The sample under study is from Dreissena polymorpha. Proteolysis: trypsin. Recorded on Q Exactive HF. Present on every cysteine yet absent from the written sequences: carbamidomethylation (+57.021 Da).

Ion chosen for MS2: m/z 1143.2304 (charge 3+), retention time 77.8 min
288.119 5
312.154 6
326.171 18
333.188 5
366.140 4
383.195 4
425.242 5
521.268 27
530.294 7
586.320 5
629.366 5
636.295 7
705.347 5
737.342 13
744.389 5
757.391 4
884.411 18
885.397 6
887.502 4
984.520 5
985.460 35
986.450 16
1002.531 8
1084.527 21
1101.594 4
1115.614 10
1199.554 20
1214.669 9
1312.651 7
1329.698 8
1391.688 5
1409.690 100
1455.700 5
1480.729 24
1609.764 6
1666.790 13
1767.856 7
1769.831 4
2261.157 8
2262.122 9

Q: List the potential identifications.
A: EVTAGKPATFIVDTTETGEAPLDVTFTDSTGTR
Assignment confidence: 0.99

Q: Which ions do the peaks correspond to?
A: internal ETG (288.119), b3-H2O (312.154), internal PLD (326.171), y3 (333.188), b4-H2O (383.195), internal PLDV (425.242), y5 (521.268), internal PATFI (530.294), b6 (586.320), internal PATFIV (629.366), y6 (636.295), y13^2 (705.347), y7 (737.342), y8 (884.411), b10-H2O (984.520), y9 (985.460), b10 (1002.531), y10 (1084.527), b11 (1115.614), y11 (1199.554), b12 (1214.669), b13 (1329.698), y13-H2O (1391.688), y13 (1409.690), y14 (1480.729), y15 (1609.764), y16 (1666.790), y17 (1767.856)

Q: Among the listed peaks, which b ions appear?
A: b6, b10, b11, b12 and b13.

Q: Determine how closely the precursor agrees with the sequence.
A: Calc. m/z 1143.2299, error +0.4 ppm.

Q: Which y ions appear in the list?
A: y3, y5, y6, y7, y8, y9, y10, y11, y13, y14, y15, y16 and y17.